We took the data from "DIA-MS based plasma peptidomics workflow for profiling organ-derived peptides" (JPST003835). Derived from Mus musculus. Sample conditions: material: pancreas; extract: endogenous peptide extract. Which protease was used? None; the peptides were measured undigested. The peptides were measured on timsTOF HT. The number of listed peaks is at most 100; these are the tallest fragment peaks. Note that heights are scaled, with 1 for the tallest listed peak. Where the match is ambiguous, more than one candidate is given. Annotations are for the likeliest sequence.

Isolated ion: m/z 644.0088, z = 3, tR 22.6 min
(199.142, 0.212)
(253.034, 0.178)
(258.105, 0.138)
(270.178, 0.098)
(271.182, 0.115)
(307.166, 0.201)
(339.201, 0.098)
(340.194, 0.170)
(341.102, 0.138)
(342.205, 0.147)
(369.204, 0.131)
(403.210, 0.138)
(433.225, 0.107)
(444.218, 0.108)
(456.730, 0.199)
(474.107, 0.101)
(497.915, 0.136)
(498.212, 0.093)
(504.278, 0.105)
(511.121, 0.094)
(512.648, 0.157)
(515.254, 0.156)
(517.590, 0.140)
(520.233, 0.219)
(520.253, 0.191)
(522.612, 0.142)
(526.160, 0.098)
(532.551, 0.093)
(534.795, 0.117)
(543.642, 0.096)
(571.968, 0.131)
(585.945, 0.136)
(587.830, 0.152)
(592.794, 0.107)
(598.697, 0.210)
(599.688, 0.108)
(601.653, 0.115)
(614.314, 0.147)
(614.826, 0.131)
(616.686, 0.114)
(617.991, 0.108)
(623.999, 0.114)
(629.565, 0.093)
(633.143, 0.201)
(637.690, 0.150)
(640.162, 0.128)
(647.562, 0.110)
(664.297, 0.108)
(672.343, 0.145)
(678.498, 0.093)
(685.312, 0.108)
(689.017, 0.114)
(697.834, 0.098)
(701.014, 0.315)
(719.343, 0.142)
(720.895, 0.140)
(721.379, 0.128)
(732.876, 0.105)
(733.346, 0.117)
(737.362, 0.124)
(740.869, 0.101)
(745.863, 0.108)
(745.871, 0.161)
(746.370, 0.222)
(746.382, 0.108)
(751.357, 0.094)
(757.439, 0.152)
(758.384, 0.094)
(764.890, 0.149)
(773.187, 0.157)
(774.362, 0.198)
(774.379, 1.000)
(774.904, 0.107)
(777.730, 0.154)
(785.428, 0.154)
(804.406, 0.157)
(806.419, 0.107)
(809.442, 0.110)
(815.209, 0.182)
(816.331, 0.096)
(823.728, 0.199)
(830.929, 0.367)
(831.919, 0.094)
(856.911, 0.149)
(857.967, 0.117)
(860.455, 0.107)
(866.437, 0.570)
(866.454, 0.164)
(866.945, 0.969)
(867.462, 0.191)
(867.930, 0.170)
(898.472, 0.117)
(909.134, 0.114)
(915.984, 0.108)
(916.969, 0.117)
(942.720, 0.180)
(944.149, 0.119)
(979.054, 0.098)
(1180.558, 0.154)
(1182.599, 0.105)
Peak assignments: y9 at 1180.56, y13(2+) at 745.87, y14(2+) +G at 774.38, y15(2+) +L at 830.93, y16(2+) +A at 866.44, y17(2+) +V at 915.98, b2 +VV at 199.14, b3 +A at 270.18, y3-18 at 444.22, y13-17(2+) at 737.36, y13(2+) M+1 at 746.37, y16(2+) M+1 at 866.95
Leading candidate: VVALGPGGVSMDEKKKEW (very likely, 90%)
Mass error: +0.8 ppm | Intensity explained: 26% | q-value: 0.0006 | Protein: Surfeit locus protein 4 (Surf4, Q64310) | Location: 252-269 | Taxon: Mus musculus | Neutral mass: 1929.005 Da | Order not shown by the fragments: P6-V9, S10-W18